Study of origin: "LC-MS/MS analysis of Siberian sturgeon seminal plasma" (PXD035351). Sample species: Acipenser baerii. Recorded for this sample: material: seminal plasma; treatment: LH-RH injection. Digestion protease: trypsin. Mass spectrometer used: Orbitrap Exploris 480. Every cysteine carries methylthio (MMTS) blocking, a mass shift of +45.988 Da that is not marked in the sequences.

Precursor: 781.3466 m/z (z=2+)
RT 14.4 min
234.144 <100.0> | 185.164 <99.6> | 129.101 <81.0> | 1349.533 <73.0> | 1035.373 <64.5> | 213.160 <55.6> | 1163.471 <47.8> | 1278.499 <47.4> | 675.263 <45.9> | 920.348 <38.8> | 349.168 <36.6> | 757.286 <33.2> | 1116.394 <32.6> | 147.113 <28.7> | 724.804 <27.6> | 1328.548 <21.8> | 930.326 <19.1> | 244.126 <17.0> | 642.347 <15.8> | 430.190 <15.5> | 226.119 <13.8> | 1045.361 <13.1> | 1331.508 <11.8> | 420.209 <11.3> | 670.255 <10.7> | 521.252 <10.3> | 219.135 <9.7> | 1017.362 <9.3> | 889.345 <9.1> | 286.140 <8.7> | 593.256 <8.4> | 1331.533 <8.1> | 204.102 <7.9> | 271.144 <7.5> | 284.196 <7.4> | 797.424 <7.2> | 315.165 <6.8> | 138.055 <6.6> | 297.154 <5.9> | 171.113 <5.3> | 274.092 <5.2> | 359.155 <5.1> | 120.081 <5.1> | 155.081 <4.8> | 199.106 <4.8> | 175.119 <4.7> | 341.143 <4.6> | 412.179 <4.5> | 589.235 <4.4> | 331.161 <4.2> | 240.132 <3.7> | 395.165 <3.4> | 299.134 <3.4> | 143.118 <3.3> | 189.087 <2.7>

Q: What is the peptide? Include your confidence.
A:
* IVADKDYSCTAN(+0.98)SK (0.99)

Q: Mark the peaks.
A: 129.10 = y1-H2O | 143.12 = VA-CO internal | 147.11 = y1 | 171.11 = VA internal | 185.16 = a2 | 213.16 = b2 | 234.14 = y2 | 244.13 = DK internal | 284.20 = b3 | 286.14 = VAD internal | 315.17 = ADK internal | 331.16 = y3-H2O | 349.17 = y3 | 359.16 = DKD internal | 420.21 = y4 | 430.19 = ADKD internal | 521.25 = y5 | 642.35 = b6 | 670.26 = y6 | 724.80 = y13²⁺ | 757.29 = y7 | 920.35 = y8 | 1017.36 = y9-H2O | 1035.37 = y9 | 1163.47 = y10 | 1278.50 = y11 | 1328.55 = b12 | 1331.53 = y12-H2O | 1349.53 = y12

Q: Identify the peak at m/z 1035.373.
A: Identity of m/z 1035.373: y9 - the last 9 residues (DYSCTANSK), charge 1+.